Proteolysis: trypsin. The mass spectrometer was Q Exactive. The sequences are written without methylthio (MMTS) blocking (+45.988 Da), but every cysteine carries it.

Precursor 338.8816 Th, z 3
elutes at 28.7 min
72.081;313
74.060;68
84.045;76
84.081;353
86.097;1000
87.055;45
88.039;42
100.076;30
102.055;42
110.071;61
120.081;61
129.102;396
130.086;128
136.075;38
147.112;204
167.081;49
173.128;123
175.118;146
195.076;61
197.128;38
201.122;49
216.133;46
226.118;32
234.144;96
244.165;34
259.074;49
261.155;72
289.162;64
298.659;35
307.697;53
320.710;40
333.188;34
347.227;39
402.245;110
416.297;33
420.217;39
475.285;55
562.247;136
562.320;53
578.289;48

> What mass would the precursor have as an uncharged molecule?
Computed: 1013.623 Da. Method: (m/z − 1.00728) × 3.

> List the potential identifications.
{"SKKPNILSK": "firm, 99%"}

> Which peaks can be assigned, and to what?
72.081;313 [?]
74.060;68 [y1++]
84.045;76 [?]
84.081;353 [imm. K-NH3]
86.097;1000 [imm. L/I]
87.055;45 [imm. N]
88.039;42 [?]
100.076;30 [?]
102.055;42 [?]
110.071;61 [?]
120.081;61 [?]
129.102;396 [y1-H2O]
130.086;128 [y1-NH3]
136.075;38 [?]
147.112;204 [y1]
167.081;49 [?]
173.128;123 [?]
175.118;146 [?]
195.076;61 [?]
197.128;38 [?]
201.122;49 [?]
216.133;46 [b2]
226.118;32 [?]
234.144;96 [y2]
244.165;34 [?]
259.074;49 [?]
261.155;72 [?]
289.162;64 [?]
298.659;35 [?]
307.697;53 [?]
320.710;40 [?]
333.188;34 [?]
347.227;39 [y3]
402.245;110 [?]
416.297;33 [?]
420.217;39 [?]
475.285;55 [?]
562.247;136 [?]
562.320;53 [?]
578.289;48 [?]